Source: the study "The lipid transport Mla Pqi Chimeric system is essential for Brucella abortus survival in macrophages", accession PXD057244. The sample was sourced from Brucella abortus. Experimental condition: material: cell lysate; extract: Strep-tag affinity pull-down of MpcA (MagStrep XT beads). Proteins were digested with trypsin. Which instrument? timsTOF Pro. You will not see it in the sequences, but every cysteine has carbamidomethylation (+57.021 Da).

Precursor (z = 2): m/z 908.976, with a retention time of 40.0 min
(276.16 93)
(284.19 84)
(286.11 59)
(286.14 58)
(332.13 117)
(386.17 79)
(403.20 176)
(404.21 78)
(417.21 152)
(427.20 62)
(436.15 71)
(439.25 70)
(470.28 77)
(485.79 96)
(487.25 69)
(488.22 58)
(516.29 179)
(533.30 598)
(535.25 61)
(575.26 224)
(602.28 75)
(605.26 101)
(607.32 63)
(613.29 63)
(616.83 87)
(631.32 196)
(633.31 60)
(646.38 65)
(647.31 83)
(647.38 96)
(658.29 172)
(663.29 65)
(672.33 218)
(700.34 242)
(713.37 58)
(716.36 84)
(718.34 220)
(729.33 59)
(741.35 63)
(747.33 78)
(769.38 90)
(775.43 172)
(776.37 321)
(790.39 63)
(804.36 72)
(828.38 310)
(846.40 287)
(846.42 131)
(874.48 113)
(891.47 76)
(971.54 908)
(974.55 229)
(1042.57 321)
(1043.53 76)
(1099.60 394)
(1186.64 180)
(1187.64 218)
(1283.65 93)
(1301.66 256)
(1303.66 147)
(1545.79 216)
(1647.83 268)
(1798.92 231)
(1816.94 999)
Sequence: VATMLDSGAPVEIGSIEK
Confidence: secure, 99%
Other possibilities: none in contention
Elemental formula: C78H133N19O28S
Explained intensity: 60%
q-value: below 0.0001
Source protein: Leucine--tRNA ligase (leuS, Q57B80)
Residues: 611-628
Precursor neutral mass: 1815.937 Da
Peaks accounted for:
ion	m/z
y2	276.16
b4	403.20
ATML internal	417.21
b5	516.29
y5	533.30
b6-H2O	613.29
b6	631.32
y6	646.38
b7-H2O	700.34
b7	718.34
y7	775.43
b9-H2O	828.38
b9	846.40
y8	874.48
y9	971.54
y10	1042.57
y11	1099.60
y12	1186.64
y12 iso1	1187.64
y13-H2O	1283.65
y13	1301.66
y15	1545.79
precursor	1816.94